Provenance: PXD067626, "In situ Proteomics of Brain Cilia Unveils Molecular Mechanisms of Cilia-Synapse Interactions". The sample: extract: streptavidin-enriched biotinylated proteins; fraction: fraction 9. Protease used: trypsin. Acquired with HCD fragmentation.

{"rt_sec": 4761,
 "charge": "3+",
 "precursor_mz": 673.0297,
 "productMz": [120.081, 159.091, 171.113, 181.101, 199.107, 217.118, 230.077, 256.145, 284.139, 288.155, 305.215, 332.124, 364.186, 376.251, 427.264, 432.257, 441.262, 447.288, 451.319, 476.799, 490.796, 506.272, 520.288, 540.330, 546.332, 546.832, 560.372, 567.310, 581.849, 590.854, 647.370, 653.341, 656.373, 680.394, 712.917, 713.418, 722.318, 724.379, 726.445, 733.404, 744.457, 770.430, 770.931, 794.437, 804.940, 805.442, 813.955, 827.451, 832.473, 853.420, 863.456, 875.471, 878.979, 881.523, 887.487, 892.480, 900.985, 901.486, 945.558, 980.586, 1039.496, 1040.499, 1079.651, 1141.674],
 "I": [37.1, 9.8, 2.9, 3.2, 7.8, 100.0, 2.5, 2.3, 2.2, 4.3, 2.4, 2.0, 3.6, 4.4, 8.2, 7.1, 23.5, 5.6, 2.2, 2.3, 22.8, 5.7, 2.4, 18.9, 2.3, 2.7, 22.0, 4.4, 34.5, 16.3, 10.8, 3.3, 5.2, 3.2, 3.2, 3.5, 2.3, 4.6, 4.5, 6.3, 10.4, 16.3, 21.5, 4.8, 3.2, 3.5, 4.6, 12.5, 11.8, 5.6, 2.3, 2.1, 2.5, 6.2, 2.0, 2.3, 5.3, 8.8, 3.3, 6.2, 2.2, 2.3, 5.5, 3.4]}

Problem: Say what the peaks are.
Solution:
217.12 y2
120.08 imm(F)
581.85 b9-H2O(2+)
441.26 b6(2+)
490.80 b7(2+)
560.37 b3
770.93 b12(2+) 13C
540.33 b8(2+)
590.85 b9(2+)
770.43 b12(2+)
827.45 b13(2+)
647.37 b10-H2O(2+)
744.46 b5
901.49 b14(2+) 13C
199.11 y2-H2O
432.26 b6-H2O(2+)
881.52 b6
980.59 b7
447.29 b2
1079.65 b8
900.99 b14(2+)
656.37 b10(2+)
726.45 b5-H2O
376.25 b1
364.19 y3
713.42 b11(2+) 13C
712.92 b11(2+)
230.08 int DN
520.29 int PSHVV
305.22 whole tag
892.48 b14-NH3(2+)

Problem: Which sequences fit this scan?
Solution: {"[+304.2071]-AALPSHVVTMLDNFPT": 0.99}

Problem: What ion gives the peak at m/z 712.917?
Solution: m/z 712.917, ion b11(2+), the first 11 residues (AALPSHVVTML), charge 2+.

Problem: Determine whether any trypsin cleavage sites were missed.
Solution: Zero missed sites.